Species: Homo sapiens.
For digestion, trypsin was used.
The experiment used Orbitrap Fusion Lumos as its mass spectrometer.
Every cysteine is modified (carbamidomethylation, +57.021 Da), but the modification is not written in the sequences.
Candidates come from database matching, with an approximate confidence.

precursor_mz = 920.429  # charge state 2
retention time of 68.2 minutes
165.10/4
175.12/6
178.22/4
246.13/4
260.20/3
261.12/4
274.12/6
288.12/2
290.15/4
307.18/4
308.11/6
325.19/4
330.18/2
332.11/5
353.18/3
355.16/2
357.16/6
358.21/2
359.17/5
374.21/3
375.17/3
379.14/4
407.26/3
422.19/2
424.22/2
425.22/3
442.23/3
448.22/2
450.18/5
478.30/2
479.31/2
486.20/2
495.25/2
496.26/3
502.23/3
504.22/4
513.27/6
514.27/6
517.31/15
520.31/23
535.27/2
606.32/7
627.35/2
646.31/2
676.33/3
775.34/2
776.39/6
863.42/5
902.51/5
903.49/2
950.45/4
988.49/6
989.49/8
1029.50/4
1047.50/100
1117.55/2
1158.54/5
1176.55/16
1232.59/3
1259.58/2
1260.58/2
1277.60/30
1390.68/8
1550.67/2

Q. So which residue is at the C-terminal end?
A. R (arginine).

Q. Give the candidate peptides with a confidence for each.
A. AAFCLTEPSSGSDAASIR [99%]

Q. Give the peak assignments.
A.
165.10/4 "none"
175.12/6 "y1"
178.22/4 "none"
246.13/4 "int(CL-CO)"
260.20/3 "none"
261.12/4 "none"
274.12/6 "int(CL)"
288.12/2 "none"
290.15/4 "b3"
307.18/4 "none"
308.11/6 "int(FC)"
325.19/4 "none"
330.18/2 "none"
332.11/5 "none"
353.18/3 "none"
355.16/2 "none"
357.16/6 "int(CLT-H2O)"
358.21/2 "none"
359.17/5 "none"
374.21/3 "none"
375.17/3 "int(CLT)"
379.14/4 "int(AFC)"
407.26/3 "none"
422.19/2 "a4"
424.22/2 "none"
425.22/3 "none"
442.23/3 "none"
448.22/2 "none"
450.18/5 "b4"
478.30/2 "none"
479.31/2 "none"
486.20/2 "none"
495.25/2 "none"
496.26/3 "none"
502.23/3 "none"
504.22/4 "none"
513.27/6 "none"
514.27/6 "none"
517.31/15 "y5"
520.31/23 "none"
535.27/2 "none"
606.32/7 "none"
627.35/2 "none"
646.31/2 "b6-H2O"
676.33/3 "none"
775.34/2 "b7-H2O"
776.39/6 "y8"
863.42/5 "y9"
902.51/5 "none"
903.49/2 "none"
950.45/4 "y10"
988.49/6 "none"
989.49/8 "none"
1029.50/4 "y11-H2O"
1047.50/100 "y11"
1117.55/2 "none"
1158.54/5 "y12-H2O"
1176.55/16 "y12"
1232.59/3 "none"
1259.58/2 "y13-H2O"
1260.58/2 "y13-NH3"
1277.60/30 "y13"
1390.68/8 "y14"
1550.67/2 "none"